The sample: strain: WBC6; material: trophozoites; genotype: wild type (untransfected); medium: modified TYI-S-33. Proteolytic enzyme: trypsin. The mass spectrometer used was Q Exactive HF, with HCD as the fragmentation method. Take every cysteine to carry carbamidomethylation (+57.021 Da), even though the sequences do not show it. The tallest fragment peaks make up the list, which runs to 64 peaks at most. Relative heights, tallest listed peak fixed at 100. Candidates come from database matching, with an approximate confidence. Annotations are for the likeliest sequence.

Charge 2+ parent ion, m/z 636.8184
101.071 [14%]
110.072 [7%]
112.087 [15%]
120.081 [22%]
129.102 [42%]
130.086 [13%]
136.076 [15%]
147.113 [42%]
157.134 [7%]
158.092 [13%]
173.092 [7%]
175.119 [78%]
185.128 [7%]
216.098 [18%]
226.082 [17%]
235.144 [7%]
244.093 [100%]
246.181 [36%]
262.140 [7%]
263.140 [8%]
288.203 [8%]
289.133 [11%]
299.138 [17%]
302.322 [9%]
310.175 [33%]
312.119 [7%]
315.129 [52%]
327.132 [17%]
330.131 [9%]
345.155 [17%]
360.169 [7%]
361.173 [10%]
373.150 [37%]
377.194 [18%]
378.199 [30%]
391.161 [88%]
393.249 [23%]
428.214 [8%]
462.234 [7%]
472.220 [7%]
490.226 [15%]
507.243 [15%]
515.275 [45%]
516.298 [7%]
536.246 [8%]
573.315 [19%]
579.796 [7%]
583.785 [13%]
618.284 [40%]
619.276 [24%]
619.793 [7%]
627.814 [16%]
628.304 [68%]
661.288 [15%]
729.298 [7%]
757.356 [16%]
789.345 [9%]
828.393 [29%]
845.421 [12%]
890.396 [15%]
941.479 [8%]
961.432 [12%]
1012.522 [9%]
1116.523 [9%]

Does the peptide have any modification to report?
No modifications to list.

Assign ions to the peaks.
Imm-R-NH3 (112.087) | y1-NH3 (158.092) | y1 (175.119) | a2 (216.098) | b2-H2O (226.082) | b2 (244.093) | int AEE-H2O (312.119) | b3 (315.129) | int AEE (330.131) | b4 (428.214) | y9²⁺ (515.275) | y4 (516.298) | y10²⁺ (579.796) | p-H2O²⁺ (627.814) | y6-NH3 (757.356) | y7-NH3 (828.393) | y7 (845.421) | y8-NH3 (941.479) | y9-NH3 (1012.522)

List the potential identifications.
NEAIAEEANRR
Confidence: 99%
Other candidates: none close
Another precursor seems to contribute: LAQATQGGENER (2+, m/z 637.31): b2 (185.128) | y6 (661.288) | y7 (789.345) | y8 (890.396) | y9 (961.432)